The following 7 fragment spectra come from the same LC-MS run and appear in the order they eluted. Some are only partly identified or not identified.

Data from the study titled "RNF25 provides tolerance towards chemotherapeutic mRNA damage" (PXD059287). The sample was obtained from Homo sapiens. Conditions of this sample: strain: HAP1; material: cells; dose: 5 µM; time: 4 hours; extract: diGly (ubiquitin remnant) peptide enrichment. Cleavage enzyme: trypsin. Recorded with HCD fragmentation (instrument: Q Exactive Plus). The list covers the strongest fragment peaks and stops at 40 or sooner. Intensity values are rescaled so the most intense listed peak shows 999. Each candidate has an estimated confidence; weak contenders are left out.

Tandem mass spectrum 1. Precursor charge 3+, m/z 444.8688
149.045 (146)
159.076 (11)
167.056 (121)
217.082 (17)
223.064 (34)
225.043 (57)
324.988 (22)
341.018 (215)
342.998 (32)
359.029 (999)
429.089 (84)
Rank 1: TGDETELHSSEK
Posterior probability: 60%
Precursor neutral mass: 1331.585 Da
Matched peaks:
m/z 159.076: b2

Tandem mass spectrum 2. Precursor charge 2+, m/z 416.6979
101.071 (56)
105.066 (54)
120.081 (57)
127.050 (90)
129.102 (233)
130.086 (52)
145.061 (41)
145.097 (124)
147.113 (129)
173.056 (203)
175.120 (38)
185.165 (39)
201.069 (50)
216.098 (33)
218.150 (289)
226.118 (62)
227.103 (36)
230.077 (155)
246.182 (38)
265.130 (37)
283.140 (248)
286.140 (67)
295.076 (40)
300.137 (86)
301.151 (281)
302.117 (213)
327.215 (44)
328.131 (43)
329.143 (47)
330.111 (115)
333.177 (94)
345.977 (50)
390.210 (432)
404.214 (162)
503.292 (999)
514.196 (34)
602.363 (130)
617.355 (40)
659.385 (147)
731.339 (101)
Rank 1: TC[+125.0477]VADAK
Posterior probability: 90%
Source protein: Rho GTPase-activating protein 45 (ARHGAP45, Q92619) | Precursor neutral mass: 831.381 Da
Matched peaks:
m/z 129.102: y1-H2O
m/z 130.086: y1-NH3
m/z 147.113: y1
m/z 218.150: y2
m/z 286.140: int. VAD
m/z 300.137: int. C[+125.0477]V-CO
m/z 302.117: a2
m/z 328.131: int. C[+125.0477]V
m/z 330.111: b2
m/z 333.177: y3
m/z 404.214: y4
m/z 514.196: int. C[+125.0477]VAD
m/z 731.339: y6

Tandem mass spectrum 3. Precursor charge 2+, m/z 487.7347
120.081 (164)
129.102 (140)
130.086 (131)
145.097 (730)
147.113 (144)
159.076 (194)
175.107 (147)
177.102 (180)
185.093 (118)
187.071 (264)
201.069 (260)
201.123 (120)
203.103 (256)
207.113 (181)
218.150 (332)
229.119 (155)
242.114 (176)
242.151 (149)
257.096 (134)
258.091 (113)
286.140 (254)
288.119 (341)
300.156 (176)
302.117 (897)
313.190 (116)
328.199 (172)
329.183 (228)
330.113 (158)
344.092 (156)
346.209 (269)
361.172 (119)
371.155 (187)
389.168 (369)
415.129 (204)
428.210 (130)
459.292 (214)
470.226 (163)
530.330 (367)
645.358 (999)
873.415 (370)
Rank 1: TC[+125.0477]DALQAK
Posterior probability: 90%
Source protein: NAD(P) transhydrogenase, mitochondrial (NNT, Q13423) | Precursor neutral mass: 973.455 Da
Matched peaks:
m/z 129.102: y1-H2O
m/z 130.086: y1-NH3
m/z 147.113: y1
m/z 159.076: int. DA-CO
m/z 187.071: int. DA
m/z 201.123: y2-NH3
m/z 218.150: y2
m/z 242.151: int. LQ
m/z 300.156: int. DAL
m/z 302.117: a2
m/z 313.190: int. ALQ
m/z 328.199: y3-H2O
m/z 329.183: y3-NH3
m/z 330.113: b2
m/z 344.092: int. C[+125.0477]D
m/z 346.209: y3
m/z 415.129: int. C[+125.0477]DA
m/z 428.210: y7-H2O^2
m/z 459.292: y4
m/z 530.330: y5
m/z 645.358: y6
m/z 873.415: y7

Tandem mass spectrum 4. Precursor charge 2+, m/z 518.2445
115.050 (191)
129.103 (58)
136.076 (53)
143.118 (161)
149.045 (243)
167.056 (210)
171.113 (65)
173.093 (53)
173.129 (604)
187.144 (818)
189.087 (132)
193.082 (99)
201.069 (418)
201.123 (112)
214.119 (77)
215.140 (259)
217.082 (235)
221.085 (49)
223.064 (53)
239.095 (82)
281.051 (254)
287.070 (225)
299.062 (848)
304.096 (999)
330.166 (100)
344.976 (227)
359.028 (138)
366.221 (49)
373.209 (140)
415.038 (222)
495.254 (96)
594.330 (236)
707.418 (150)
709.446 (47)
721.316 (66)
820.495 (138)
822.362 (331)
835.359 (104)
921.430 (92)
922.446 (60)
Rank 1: TVAC[+125.0477]YPEK
Posterior probability: 85%
Source protein: Sestrin-2 (SESN2, P58004) | Precursor neutral mass: 1034.474 Da
Matched peaks:
m/z 129.103: y1-H2O
m/z 136.076: immonium Y
m/z 173.129: a2
m/z 201.123: b2
m/z 373.209: y3
m/z 835.359: y6

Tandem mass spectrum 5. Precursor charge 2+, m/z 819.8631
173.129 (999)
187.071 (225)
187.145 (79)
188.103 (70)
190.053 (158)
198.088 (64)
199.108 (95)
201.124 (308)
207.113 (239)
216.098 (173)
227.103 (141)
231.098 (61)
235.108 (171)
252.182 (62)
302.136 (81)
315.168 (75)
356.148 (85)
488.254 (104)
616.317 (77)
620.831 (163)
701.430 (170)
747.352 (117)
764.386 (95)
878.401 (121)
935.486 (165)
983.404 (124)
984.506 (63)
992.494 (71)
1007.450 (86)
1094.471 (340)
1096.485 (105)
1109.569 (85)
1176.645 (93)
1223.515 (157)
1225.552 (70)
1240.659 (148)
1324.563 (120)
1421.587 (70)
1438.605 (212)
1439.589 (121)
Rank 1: TVNTESEMMQC[+125.0477]LK
Posterior probability: 90%
Source protein: Kinesin-like protein KIF21A (KIF21A, Q7Z4S6) | Precursor neutral mass: 1637.712 Da
Matched peaks:
m/z 173.129: a2
m/z 188.103: int. NT-CO
m/z 198.088: int. NT-H2O
m/z 201.124: b2
m/z 216.098: int. NT
m/z 231.098: int. TE
m/z 315.168: b3
m/z 488.254: y3
m/z 616.317: y4
m/z 747.352: y5
m/z 878.401: y6
m/z 1007.450: y7
m/z 1094.471: y8
m/z 1223.515: y9
m/z 1324.563: y10
m/z 1421.587: y11-NH3
m/z 1438.605: y11

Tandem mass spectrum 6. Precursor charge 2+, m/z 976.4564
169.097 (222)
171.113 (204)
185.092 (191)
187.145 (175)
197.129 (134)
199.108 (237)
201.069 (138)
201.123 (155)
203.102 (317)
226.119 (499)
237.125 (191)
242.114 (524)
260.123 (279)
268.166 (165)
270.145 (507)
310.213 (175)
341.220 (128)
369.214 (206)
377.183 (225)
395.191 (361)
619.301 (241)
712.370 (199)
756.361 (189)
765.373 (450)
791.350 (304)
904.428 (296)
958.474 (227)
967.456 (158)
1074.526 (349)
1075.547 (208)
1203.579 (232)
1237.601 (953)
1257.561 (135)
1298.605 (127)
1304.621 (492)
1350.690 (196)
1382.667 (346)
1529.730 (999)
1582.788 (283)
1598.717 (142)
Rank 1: TTGYPQTEGLLGDC[+125.0477]MLK
Posterior probability: 90%
Source protein: Endophilin-A3 (SH3GL3, Q99963) | Precursor neutral mass: 1950.898 Da
Matched peaks:
m/z 171.113: int. GL
m/z 185.092: b2-H2O
m/z 203.102: b2
m/z 226.119: int. PQ
m/z 242.114: b3-H2O
m/z 260.123: b3
m/z 341.220: int. GLLG
m/z 619.301: y4
m/z 756.361: y13-H2O^2
m/z 765.373: y13^2
m/z 791.350: y6
m/z 904.428: y7
m/z 967.456: precursor-H2O^2
m/z 1074.526: y9
m/z 1203.579: y10
m/z 1304.621: y11
m/z 1529.730: y13

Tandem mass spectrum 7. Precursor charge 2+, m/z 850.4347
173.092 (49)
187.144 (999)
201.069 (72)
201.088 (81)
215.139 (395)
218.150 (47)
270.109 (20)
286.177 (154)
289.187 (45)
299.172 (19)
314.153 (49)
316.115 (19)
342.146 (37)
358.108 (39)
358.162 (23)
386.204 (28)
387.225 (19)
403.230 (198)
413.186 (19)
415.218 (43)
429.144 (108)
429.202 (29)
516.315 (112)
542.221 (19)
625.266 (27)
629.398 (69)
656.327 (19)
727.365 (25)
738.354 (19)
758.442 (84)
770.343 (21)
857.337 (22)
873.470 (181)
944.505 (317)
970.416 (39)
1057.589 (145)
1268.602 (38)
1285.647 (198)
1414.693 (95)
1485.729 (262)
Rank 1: TIAEC[+125.0477]LADELINAAK
Posterior probability: 90%
Source protein: Small ribosomal subunit protein uS7 (RPS5, P46782) | Precursor neutral mass: 1698.855 Da
Matched peaks:
m/z 173.092: int. AE-CO
m/z 187.144: a2
m/z 201.088: int. AE
m/z 215.139: b2
m/z 218.150: y2
m/z 286.177: b3
m/z 289.187: y3
m/z 299.172: int. INA
m/z 314.153: int. C[+125.0477]L-CO
m/z 316.115: int. ADE
m/z 342.146: int. C[+125.0477]L
m/z 358.108: int. EC[+125.0477]
m/z 358.162: int. DEL
m/z 386.204: y4-NH3
m/z 387.225: a4
m/z 403.230: y4
m/z 413.186: int. C[+125.0477]LA
m/z 415.218: b4
m/z 429.144: int. AEC[+125.0477]
m/z 516.315: y5
m/z 625.266: b5-H2O
m/z 629.398: y6
m/z 738.354: b6-H2O
m/z 758.442: y7
m/z 873.470: y8
m/z 944.505: y9
m/z 1057.589: y10
m/z 1285.647: y11
m/z 1414.693: y12
m/z 1485.729: y13